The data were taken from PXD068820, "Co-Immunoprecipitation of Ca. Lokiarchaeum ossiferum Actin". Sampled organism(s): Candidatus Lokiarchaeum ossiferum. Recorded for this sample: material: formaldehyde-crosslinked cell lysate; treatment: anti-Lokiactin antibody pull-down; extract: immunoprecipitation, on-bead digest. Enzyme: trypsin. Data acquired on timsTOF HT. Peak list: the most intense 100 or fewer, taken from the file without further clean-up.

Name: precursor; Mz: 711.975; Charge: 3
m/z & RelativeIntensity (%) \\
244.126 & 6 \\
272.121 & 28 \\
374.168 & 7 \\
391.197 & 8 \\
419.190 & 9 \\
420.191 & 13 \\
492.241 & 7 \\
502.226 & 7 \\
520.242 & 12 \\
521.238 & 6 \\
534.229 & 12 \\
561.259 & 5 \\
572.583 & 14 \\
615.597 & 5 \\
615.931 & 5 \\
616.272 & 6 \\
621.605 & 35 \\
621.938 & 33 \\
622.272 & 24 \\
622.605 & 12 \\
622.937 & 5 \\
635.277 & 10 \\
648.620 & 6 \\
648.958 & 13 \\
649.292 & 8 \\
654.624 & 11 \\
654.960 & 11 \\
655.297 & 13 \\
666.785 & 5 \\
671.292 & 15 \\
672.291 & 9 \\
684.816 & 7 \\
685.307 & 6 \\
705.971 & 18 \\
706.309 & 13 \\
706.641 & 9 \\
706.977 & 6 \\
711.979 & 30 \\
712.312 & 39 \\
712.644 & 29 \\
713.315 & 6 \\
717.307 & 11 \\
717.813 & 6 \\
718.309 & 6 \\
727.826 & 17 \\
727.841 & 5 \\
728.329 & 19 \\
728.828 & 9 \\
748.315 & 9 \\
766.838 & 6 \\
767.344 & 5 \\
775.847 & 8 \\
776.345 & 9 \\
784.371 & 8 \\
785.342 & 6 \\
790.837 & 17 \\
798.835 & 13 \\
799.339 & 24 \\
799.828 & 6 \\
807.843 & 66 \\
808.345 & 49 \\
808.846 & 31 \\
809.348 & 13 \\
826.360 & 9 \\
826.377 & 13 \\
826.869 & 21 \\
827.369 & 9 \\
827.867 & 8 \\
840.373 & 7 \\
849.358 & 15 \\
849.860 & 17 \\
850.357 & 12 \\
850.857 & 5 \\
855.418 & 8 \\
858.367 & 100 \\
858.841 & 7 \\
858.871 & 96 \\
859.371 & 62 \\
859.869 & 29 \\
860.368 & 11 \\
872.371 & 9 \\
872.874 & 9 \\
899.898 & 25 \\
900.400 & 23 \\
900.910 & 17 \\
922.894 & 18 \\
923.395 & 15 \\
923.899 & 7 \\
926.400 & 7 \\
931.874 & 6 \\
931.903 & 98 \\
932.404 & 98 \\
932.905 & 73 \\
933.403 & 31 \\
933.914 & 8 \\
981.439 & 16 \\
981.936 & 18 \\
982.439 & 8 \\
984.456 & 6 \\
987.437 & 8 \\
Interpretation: GDVFTC(+57.02)SVM(+15.99)HEALHNHYT, confident, 99%
Modifications: carbamidomethylation on C6 and oxidation on M9 | Molecular formula: C91H132N26O30S2 | Monoisotopic mass: 2132.9044 Da | Share of listed intensity explained: 82%
Fragment assignments: 244.126 -> a3; 272.121 -> b3; 391.197 -> a4; 419.190 -> b4; 420.191 -> y3; 502.226 -> b5-H2O; 520.242 -> b5; 534.229 -> y4; 561.259 -> y9^2; 621.605 -> y15^3; 621.938 -> y15^3+i; 622.272 -> y15^3+2i; 622.605 -> y15^3+3i; 654.624 -> y16^3; 654.960 -> y16^3+i; 655.297 -> y16^3+2i; 671.292 -> y5; 672.291 -> y5+i; 705.971 -> p-H2O^3; 706.309 -> p-H2O^3+i; 706.641 -> p-H2O^3+2i; 706.977 -> p-H2O^3+3i; 711.979 -> p^3; 712.312 -> p^3+i; 712.644 -> p^3+2i; 727.826 -> y12^2; 728.329 -> y12^2+i; 728.828 -> y12^2+2i; 775.847 -> y13-CH4SO^2; 776.345 -> y13-CH4SO^2+i; 784.371 -> y6; 798.835 -> y13-H2O^2; 799.339 -> y13-NH3^2; 807.843 -> y13^2; 808.345 -> y13^2+i; 808.846 -> y13^2+2i; 809.348 -> y13^2+3i; 849.358 -> b15-NH3^2; 849.860 -> b15-NH3^2+i; 850.357 -> b15-NH3^2+2i; 850.857 -> b15-NH3^2+3i; 855.418 -> y7; 858.367 -> y14^2; 858.871 -> y14^2+i; 859.371 -> y14^2+2i; 859.869 -> y14^2+3i; 899.898 -> y15-CH4SO^2; 900.400 -> y15-CH4SO^2+i; 900.910 -> y15-CH4SO^2+2i; 922.894 -> y15-H2O^2; 923.395 -> y15-H2O^2+i; 923.899 -> y15-H2O^2+2i; 926.400 -> b16^2; 931.903 -> y15^2; 932.404 -> y15^2+i; 932.905 -> y15^2+2i; 933.403 -> y15^2+3i; 981.439 -> y16^2; 981.936 -> y16^2+i; 982.439 -> y16^2+2i; 984.456 -> y8